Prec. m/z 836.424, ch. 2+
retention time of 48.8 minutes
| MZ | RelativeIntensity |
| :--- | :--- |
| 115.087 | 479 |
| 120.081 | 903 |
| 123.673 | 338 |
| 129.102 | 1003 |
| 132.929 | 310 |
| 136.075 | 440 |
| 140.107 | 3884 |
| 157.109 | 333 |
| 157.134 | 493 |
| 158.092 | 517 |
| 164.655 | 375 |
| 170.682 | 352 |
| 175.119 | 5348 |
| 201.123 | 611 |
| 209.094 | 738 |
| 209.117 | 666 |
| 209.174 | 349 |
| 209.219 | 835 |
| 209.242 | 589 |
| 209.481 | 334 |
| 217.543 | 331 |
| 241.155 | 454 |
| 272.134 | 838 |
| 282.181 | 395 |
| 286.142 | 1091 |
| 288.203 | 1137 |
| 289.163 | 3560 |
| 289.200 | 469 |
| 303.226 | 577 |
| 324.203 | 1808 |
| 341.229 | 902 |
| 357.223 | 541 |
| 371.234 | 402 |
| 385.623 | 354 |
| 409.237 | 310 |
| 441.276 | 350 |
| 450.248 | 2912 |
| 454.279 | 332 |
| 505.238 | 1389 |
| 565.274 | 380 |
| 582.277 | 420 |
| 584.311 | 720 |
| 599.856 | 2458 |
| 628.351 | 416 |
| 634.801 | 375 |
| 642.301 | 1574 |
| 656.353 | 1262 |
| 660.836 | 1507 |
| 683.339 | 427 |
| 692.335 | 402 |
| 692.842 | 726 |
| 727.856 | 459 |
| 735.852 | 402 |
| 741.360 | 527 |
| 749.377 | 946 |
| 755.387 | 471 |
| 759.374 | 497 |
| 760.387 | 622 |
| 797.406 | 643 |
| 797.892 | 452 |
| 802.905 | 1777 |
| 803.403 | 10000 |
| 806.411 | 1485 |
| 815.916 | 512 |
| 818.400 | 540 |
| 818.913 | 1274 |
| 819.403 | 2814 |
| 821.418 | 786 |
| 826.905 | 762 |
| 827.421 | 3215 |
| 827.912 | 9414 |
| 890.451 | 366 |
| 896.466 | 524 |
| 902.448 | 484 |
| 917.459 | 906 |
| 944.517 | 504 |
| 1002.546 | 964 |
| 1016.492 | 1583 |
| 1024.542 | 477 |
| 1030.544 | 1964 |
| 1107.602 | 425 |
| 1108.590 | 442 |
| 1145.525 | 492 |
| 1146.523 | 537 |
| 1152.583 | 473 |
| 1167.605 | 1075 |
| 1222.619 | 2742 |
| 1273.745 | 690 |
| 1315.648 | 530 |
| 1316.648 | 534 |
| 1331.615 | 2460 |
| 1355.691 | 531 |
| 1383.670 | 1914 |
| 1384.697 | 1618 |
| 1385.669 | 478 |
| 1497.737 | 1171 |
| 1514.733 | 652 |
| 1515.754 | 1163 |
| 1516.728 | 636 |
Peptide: K(prop)RWENFIHSENR
Probability: 0.80
Also possible: other - 0.20
Peak assignments: 120.081 = F immonium; 157.109 = y1-H2O; 157.134 = a1; 158.092 = y1-NH3; 175.119 = y1; 272.134 = y2-NH3; 289.163 = y2; 324.203 = b2-NH3; 341.229 = b2; 505.238 = y4; 584.311 = b8(2+); 642.301 = y5; 656.353 = b4; 683.339 = b10-H2O(2+); 692.335 = b10(2+); 735.852 = y11-NH3(2+); 749.377 = b11(2+); 755.387 = y6; 827.421 = parent-H2O(2+); 827.912 = parent-NH3(2+); 902.448 = y7; 917.459 = b6; 1016.492 = y8; 1030.544 = b7; 1145.525 = y9; 1146.523 = y9+i; 1167.605 = b8; 1331.615 = y10; 1355.691 = a10; 1383.670 = b10; 1497.737 = b11

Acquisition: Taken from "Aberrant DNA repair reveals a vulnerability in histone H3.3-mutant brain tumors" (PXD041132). organism=Homo sapiens. Digestion was done with trypsin. Mass spectrometer: Q Exactive HF. Fragmentation method: HCD.